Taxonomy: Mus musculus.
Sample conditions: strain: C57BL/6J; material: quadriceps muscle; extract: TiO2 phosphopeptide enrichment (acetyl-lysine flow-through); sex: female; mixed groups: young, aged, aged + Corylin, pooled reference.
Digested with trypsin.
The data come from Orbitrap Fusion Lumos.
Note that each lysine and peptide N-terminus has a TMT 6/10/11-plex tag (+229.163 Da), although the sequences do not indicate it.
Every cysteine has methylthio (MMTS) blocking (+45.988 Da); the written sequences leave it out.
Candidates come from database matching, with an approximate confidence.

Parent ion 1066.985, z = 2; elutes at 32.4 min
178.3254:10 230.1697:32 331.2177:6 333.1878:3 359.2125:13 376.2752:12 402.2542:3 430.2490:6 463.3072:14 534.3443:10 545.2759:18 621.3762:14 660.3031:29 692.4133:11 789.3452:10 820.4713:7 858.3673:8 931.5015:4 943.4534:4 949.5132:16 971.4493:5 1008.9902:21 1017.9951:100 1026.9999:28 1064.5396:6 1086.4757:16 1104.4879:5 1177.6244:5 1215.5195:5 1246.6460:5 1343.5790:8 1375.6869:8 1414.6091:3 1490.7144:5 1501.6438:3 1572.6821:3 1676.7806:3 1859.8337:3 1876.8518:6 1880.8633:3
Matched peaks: 376.2752 = y1 +K | 463.3072 = y2 +S | 534.3443 = y3 +A | 621.3762 = y4 +S | 692.4133 = y5 +A | 820.4713 = y6 +Q | 949.5132 = y7 +E | 1064.5396 = y8 +D | 1177.6244 = y9 +L | 359.2125 = b1 +E | 430.2490 = b2 +A | 545.2759 = b3 +D | 660.3031 = b4 +D | 789.3452 = b5 +E | 931.5015 = y7-H2O | 1246.6460 = y10-H3PO4 | 1375.6869 = y11-H3PO4 | 1490.7144 = y12-H3PO4 | 1676.7806 = y14-H3PO4 | 858.3673 = b6-H3PO4 | 971.4493 = b7-H3PO4 | 1086.4757 = b8-H3PO4 | 1215.5195 = b9-H3PO4 | 1343.5790 = b10-H3PO4 | 1414.6091 = b11-H3PO4 | 1501.6438 = b12-H3PO4 | 1572.6821 = b13-H3PO4 | 331.2177 = a1 | 402.2542 = a2 | 1017.9951 = precursor-H3PO4^2 | 230.1697 = whole tag
Possible sequences:
1. EADDES(+79.97)LDEQASASK, probability 99%
PTMs: phosphorylation on S6 | Elemental formula: C78[13C]8H140N19[15N]2O39P | Theoretical neutral mass: 2131.9564 Da | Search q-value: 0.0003 | Protein match: Cdc42 effector protein 4 (Cdc42ep4, Q9JM96) | Residues: 59-73 | Taxon: Mus musculus | Measured neutral mass: 2131.955 Da | Residues the ladder does not order: none